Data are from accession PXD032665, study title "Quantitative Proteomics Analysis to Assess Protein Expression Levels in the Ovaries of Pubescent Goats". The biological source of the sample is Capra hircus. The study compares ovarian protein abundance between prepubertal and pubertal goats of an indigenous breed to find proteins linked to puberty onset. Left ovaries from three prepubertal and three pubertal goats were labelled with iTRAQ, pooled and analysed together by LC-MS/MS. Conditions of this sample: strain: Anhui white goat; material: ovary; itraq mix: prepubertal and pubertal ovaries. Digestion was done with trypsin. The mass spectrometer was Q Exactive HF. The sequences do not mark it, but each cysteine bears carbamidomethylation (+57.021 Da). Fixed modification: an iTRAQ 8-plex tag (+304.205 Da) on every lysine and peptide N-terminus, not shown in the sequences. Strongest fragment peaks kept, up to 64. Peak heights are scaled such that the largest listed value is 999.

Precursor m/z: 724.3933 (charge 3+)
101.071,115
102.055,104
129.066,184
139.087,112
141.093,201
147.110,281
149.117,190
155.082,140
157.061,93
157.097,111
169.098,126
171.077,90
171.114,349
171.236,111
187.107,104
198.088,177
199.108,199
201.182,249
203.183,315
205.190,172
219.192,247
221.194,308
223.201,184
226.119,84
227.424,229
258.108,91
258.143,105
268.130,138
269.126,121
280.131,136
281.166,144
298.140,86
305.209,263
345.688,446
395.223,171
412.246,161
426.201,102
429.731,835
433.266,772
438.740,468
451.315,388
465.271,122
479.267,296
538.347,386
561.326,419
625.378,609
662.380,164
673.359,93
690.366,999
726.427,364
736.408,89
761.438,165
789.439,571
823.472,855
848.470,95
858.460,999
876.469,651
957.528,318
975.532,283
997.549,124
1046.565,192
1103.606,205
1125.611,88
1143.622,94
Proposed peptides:
- QQEVSVAGASSPTSSK	0.99
PTMs: only the fixed ones; Molecular formula: C77[13C]14H155N25[15N]2O33; Calculated mass: 2170.1691 Da; Bond coverage: 14 of 15; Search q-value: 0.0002; Precursor neutral mass: 2170.158 Da; Residues whose order the peaks leave open: none
Interpreted peaks: {"b3": 690.366, "b5-H2O": 858.460, "y5": 823.472, "b1": 433.266, "b5": 876.469, "y3": 625.378, "b4": 789.439, "b2": 561.326, "y1": 451.315, "y2": 538.347, "y4": 726.427, "internal VA": 171.114, "b6-H2O": 957.528, "b6": 975.532, "tag ion": 305.209, "b8": 1103.606, "internal PT": 199.108, "b7": 1046.565, "internal AG": 129.066, "a4": 761.438, "a3": 662.380, "y5^2": 412.246, "y7": 997.549, "imm(Q)": 101.071, "internal SVA": 258.143, "imm(E)": 102.055, "internal VS": 187.107, "a5": 848.470, "internal QE": 258.108, "y9": 1125.611}